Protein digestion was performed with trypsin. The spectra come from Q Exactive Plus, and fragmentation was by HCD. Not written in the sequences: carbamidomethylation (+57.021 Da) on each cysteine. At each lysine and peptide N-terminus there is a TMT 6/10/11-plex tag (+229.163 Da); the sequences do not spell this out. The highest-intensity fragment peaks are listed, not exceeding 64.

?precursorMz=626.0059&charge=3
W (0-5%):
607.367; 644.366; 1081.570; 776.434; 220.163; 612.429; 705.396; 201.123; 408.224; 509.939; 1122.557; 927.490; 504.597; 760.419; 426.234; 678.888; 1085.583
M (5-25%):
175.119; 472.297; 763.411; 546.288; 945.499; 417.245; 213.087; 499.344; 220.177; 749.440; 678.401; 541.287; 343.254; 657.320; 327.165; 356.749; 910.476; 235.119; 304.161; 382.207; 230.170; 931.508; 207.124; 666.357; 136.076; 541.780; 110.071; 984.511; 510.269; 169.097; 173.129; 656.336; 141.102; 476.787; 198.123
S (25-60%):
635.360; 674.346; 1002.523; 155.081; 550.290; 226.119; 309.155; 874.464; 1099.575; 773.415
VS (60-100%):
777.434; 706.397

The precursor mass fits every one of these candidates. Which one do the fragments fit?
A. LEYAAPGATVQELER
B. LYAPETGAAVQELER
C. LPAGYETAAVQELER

Best fit: A
Count the b and y ions that match: 17 for A, 7 for B and 7 for C.

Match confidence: 0.99
What each peak is: immonium Y (136.076) | int AP-CO (141.102) | int PG (155.081) | int AP (169.097) | int TV-CO (173.129) | y1 (175.119) | int TV (201.123) | int APG (226.119) | cleaved tag (230.170) | y2 (304.161) | int PGAT (327.165) | b1 (343.254) | y3 (417.245) | int PGATV (426.234) | b2 (472.297) | y10-H2O^2+ (541.287) | y10-NH3^2+ (541.780) | y4 (546.288) | y10^2+ (550.290) | a3 (607.367) | b3 (635.360) | y5-H2O (656.336) | y5-NH3 (657.320) | y5 (674.346) | a4 (678.401) | b4 (706.397) | a5 (749.440) | y6 (773.415) | b5 (777.434) | y7 (874.464) | y8-H2O (927.490) | b7 (931.508) | y8 (945.499) | y9-H2O (984.511) | y9 (1002.523) | y10-H2O (1081.570) | b9-H2O (1085.583) | y10 (1099.575)